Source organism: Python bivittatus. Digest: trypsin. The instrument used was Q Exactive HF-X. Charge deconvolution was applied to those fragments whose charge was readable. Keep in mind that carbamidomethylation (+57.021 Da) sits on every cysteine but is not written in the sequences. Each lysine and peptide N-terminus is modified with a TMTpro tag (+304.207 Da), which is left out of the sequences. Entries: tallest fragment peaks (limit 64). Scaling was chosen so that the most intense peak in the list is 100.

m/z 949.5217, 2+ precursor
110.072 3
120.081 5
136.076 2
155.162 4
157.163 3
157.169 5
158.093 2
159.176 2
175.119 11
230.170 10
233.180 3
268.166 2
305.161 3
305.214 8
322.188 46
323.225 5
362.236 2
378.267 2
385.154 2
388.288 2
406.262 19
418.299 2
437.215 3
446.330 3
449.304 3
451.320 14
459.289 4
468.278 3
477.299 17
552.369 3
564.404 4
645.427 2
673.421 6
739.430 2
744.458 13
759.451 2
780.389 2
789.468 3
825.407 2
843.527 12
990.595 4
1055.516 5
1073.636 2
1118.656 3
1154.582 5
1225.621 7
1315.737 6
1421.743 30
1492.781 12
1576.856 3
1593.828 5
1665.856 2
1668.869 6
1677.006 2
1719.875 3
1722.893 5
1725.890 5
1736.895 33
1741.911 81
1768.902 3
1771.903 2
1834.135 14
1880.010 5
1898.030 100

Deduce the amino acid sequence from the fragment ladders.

From precursor m/z 949.5217 and charge 2+, the neutral mass comes to 1897.029 Da.

y ladder from the C-terminus, baseline water + proton = 19.018:
y1 175.119: +156.101 = R
y2 322.188: +147.069 = F
y3 437.215: +115.027 = D
y? 780.389: +343.174 = a gap, left open
y? 1055.516: +275.127 = perhaps F + Q (order unknown)
y? 1154.582: +99.066 = V
y? 1225.621: +71.039 = A
y? 1421.743: +196.122 = perhaps P + V (order unknown)
y? 1492.781: +71.038 = A
The gap from the last y ion to the whole peptide (MH+) is 405.26, which corresponds to T with the terminal +304.21

b ions: N-terminus first, starting mass one proton (1.007):
b1 406.262: +405.255 = T with the terminal +304.21
b2 477.299: +71.037 = A
b4 673.421: +196.122 = perhaps P + V (order unknown)
b5 744.458: +71.037 = A
b6 843.527: +99.069 = V
b7 990.595: +147.068 = F
b8 1118.656: +128.061 = Q
b? 1576.856: +458.200 = a gap, left open
Delta mass, final b ion to full peptide (MH+ minus water): 303.17 = perhaps F + R (order unknown)

Together the steps give TA(196.122 Da)AVFQ(343.174 Da)DFR, with each open stretch written as its mass.

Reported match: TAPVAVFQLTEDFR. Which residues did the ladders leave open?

PV accounts for the 196.122 gap (calc. 196.121).
LTE accounts for the 343.174 gap (calc. 343.174).
Its calculated mass is 1897.027 Da, and the precursor gives 1897.029.

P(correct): 99%
Fragment matches: Imm-F 120.08, y1-NH3 158.09, y1 175.12, internal-APV 268.17, y2-NH3 305.16, whole tag 305.21, y2 322.19, a1 378.27, b1 406.26, y3 437.22, a2 449.30, b2-H2O 459.29, b2 477.30, a4 645.43, b4 673.42, b5 744.46, y6 780.39, b6 843.53, b7 990.60, y8 1055.52, b8 1118.66, y9 1154.58, y10 1225.62, y12 1421.74, y13 1492.78, b12 1576.86, precursor 1898.03